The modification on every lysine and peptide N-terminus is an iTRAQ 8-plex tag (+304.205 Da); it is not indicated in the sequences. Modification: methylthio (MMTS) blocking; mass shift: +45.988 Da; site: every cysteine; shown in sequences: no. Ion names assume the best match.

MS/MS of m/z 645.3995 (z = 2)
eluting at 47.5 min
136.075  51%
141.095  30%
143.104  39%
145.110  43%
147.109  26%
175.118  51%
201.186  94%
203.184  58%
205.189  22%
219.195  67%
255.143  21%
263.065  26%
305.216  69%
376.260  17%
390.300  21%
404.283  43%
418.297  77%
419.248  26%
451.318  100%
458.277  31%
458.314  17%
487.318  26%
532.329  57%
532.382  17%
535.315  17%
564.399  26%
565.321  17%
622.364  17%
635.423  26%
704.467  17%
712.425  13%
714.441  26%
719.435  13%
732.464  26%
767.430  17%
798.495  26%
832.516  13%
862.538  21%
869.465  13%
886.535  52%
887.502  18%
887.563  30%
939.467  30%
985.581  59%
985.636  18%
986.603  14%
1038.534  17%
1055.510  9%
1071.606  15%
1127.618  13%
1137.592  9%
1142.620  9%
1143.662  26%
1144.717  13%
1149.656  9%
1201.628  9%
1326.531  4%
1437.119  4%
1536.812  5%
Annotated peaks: 175.118 (y1); 458.277 (y4); 886.535 (y8); 404.283 (b1); 535.315 (b2); 719.435 (b4); 832.516 (b5)
Candidate sequences:
1. VMLALPSVR: fairly high, 85%
Modified residues: only the fixed ones; Calculated mass: 1288.7844 Da; Error: +0.1 ppm; Backbone bonds with an ion: 5 of 8; Source protein: Protein phosphatase 1 regulatory subunit 7 (PPP1R7, Q15435); Residues: 343-351; Taxon: Homo sapiens; Neutral mass: 1288.784 Da

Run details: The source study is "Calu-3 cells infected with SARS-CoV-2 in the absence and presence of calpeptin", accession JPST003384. The sample material stems from Homo sapiens. Cell lysate proteins digested and fractionated (apparently cation exchange, CEX fractions); 85 min LC gradient on a TripleTOF 5600. Recorded for this sample: strain: Calu-3; material: cells. The peptides come from proteins digested with trypsin. MS/MS acquired on TripleTOF 5600.